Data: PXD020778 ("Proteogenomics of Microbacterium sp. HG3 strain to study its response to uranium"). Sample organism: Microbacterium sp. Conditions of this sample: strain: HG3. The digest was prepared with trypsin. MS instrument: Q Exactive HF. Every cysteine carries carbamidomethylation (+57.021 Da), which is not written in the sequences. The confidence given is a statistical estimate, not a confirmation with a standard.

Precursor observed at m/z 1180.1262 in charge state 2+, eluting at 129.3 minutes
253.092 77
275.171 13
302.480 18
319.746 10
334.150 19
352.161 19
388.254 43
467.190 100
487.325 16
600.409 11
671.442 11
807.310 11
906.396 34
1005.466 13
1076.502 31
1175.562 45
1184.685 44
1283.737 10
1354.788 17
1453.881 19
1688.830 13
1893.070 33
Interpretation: HDVDPNEVVAVGDLVEALVLQK
Reliability: 99%
Molecular formula: C104H171N27O35; Mass error: -2.2 ppm; Bond coverage: 12 of 21; Neutral mass: 2358.238 Da; Order not shown by the fragments: H1-D2, P5-V8, G12-E16, Q21-K22
Peak labels:
m/z 275.171: y2
m/z 388.254: y3
m/z 487.325: y4
m/z 600.409: y5
m/z 671.442: y6
m/z 1184.685: y11
m/z 1283.737: y12
m/z 1354.788: y13
m/z 1453.881: y14
m/z 1893.070: y18
m/z 253.092: b2
m/z 352.161: b3
m/z 467.190: b4
m/z 906.396: b8
m/z 1005.466: b9
m/z 1076.502: b10
m/z 1175.562: b11
m/z 1688.830: b16
m/z 334.150: b3-H2O